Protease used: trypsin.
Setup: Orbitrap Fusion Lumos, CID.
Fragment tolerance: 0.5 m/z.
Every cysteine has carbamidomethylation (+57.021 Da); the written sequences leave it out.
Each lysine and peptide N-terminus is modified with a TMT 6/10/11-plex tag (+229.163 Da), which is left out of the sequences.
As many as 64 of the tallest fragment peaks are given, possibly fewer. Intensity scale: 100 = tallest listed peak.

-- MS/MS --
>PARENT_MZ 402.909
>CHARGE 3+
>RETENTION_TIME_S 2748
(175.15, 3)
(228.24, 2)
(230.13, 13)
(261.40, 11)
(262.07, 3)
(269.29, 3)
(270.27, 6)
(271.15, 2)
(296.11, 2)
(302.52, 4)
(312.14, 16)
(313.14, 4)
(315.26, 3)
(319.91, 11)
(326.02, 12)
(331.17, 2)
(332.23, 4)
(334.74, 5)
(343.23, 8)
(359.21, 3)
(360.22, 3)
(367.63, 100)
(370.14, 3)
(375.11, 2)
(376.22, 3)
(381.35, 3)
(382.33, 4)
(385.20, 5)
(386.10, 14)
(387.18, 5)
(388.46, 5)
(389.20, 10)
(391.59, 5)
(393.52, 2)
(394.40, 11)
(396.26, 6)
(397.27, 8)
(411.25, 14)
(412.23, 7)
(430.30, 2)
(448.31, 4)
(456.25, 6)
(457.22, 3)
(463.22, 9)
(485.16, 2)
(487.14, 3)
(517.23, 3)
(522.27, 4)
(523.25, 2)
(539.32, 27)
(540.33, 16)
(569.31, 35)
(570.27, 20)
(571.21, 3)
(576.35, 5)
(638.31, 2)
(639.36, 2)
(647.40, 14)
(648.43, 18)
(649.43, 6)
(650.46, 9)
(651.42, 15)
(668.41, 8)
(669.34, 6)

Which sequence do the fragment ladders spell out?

The precursor's neutral mass is 1205.705 Da, given m/z 402.909 and charge 3+.

The y series goes from the C-terminus, and its starting value is water plus a proton (19.018):
y1 175.15: +156.13 = R
y2 312.14: +136.99 = H
y3 411.25: +99.11 = V
y4 539.32: +128.07 = Q
y5 638.31: +98.99 = V
Whole peptide (MH+) minus the last y ion: 568.40 = an unassigned stretch

Reading the b ions from the N-terminus, with a proton (1.007) as the start:
b1 359.21: +358.20 = E with the terminal +229.16
b2 456.25: +97.04 = P
b3 569.31: +113.06 = L/I
b4 668.41: +99.10 = V

The spectrum is assigned to EPLVQVHR, calculated mass 1205.708 Da. The ladders do not distinguish L from I.

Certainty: firm, 99%
Peak identities:
175.15	y1
312.14	y2
319.91	y5 2+
331.17	a1
359.21	b1
376.22	y6 2+
411.25	y3
456.25	b2
539.32	y4
569.31	b3
638.31	y5
668.41	b4